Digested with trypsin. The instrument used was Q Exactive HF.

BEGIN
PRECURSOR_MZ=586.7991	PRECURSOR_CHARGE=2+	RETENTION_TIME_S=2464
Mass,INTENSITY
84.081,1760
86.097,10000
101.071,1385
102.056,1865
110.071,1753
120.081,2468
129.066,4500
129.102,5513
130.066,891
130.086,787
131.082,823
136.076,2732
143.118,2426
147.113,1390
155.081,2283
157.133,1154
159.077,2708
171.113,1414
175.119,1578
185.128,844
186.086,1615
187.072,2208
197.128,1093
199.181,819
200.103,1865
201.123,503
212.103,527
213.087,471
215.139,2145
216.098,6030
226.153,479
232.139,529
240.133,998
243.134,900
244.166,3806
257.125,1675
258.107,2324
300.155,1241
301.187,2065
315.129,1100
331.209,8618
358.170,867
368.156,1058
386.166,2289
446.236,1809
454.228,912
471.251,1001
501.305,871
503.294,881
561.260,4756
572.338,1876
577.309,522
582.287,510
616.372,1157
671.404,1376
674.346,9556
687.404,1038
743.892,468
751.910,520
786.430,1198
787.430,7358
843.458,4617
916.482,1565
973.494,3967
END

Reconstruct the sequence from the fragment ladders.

In neutral form, the 2+ precursor at m/z 586.7991 has a mass of 1171.584 Da.

y ions in order from the C-terminus, measured from water plus a proton (19.018):
y2 232.139: +213.121 = perhaps G + R, or N + V (order unknown)
y3 331.209: +99.070 = V
y4 446.236: +115.027 = D
y5 561.260: +115.024 = D
y6 674.346: +113.086 = L/I
y7 787.430: +113.084 = L/I
y(n) 973.494: +186.064 = perhaps W, or A + D, or E + G (order unknown)
Spacing between the final y ion and MH+: 199.10 = perhaps A + Q (order unknown)

Reading from the N-terminal end, the b series starts at a proton (1.007):
b(n) 129.066: +128.059 = perhaps Q, or A + G (order unknown)
b(n) 200.103: +71.037 = A
b(n) 257.125: +57.022 = G
b(n) 386.166: +129.041 = E

Combined: [128.059]AGELLDDV[213.121]. These steps give only the mass of each gap. I and L are not distinguished.

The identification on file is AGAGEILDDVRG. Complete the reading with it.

AG accounts for the 128.059 gap (calc. 128.059).
RG accounts for the 213.121 gap (calc. 213.123).
Peptide mass: 1171.583 Da (calculated).

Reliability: 99%
Fragment assignments:
86.097 → immonium L/I
674.346 → y6
331.209 → y3
787.430 → y7
561.260 → y5
129.066 → b2
973.494 → y9
159.077 → internal GE-CO
258.107 → internal AGE
386.166 → b5
187.072 → internal GE
215.139 → internal EI-CO
102.056 → immonium E
200.103 → b3
446.236 → y4
257.125 → b4
186.086 → internal GAG
101.071 → a2
300.155 → internal GEI
315.129 → internal GAGE
368.156 → b5-H2O
243.134 → internal EI
358.170 → a5
232.139 → y2